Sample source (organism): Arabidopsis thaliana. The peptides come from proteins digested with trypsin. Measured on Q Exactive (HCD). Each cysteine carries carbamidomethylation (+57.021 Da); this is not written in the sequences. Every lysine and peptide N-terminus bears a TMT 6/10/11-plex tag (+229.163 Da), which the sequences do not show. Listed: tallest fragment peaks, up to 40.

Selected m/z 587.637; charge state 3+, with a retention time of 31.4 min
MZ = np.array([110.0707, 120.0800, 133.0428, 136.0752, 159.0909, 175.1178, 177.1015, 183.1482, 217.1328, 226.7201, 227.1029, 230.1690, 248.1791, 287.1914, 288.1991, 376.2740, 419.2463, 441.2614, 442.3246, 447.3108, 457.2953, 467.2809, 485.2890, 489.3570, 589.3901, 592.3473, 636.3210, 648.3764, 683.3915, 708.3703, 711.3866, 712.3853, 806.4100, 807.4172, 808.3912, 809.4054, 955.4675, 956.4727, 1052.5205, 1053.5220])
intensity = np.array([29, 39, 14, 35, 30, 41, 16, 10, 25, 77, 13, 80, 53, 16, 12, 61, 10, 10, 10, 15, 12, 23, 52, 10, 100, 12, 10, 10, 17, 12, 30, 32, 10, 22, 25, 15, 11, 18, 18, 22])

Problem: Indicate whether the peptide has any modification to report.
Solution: None to report.

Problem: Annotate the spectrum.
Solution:
175.12 → y1
288.20 → y2
419.25 → y3
806.41 → y6
287.19 → b1
485.29 → b3
711.39 → b5
467.28 → b3-H2O
457.30 → a3
683.39 → a5
120.08 → immonium F
133.04 → immonium C(cam)
230.17 → intact tag

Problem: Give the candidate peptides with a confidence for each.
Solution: GPTPEPFCQVMLR, confident

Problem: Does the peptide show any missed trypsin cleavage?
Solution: The peptide contains none.

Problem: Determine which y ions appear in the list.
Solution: y1, y2, y3 and y6.

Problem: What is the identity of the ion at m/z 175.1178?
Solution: Ion: y1. m/z: 175.1178. Corresponds to the last residue (R), charge 1+.